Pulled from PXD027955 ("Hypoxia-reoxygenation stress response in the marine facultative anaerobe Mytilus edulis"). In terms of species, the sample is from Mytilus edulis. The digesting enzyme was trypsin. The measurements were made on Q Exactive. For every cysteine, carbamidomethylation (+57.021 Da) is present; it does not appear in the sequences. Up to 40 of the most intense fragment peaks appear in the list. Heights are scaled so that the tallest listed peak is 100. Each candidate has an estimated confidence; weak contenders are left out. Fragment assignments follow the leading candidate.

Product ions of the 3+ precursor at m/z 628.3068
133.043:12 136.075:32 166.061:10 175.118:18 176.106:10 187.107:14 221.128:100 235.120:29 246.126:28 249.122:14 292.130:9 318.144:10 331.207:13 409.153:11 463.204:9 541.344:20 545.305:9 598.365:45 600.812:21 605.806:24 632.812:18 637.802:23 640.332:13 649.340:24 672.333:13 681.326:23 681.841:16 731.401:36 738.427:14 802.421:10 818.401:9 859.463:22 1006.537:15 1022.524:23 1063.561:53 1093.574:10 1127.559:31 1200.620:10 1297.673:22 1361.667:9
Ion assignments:
175.118	y1 +R
331.207	y3 +GV
541.344	y5 +PI
598.365	y6 +G
802.421	y8 +GM[+15.9949]
1127.559	y13
632.812	y14^2 +H
1361.667	y15 +P
249.122	b2 +TF
409.153	b3 +C
738.427	y8-64
1006.537	y12-64
1063.561	y13-64
1200.620	y14-64
600.812	y14-64^2
1297.673	y15-64
221.128	a2
463.204	int PHGGGG
133.043	immonium C(cam)
Ranked matches:
1. TFCIPHGGGGPGM[+15.9949]GPIGVR: almost certain, 99%
Modifications: oxidation on M13
Chemical formula: C81H127N25O23S2
Calculated mass: 1881.8978 Da
Precursor mass error: +0.4 ppm
Share of listed intensity explained: 53%
Protein match: Glycine cleavage system P protein (MEDL_18607, A0A8S3R8L1)
Residues: 738-756
Species: Mytilus edulis
Neutral mass: 1881.899 Da
Residues whose order the peaks leave open: T1-F2, G7-P11, G12-M13, P15-I16, G17-V18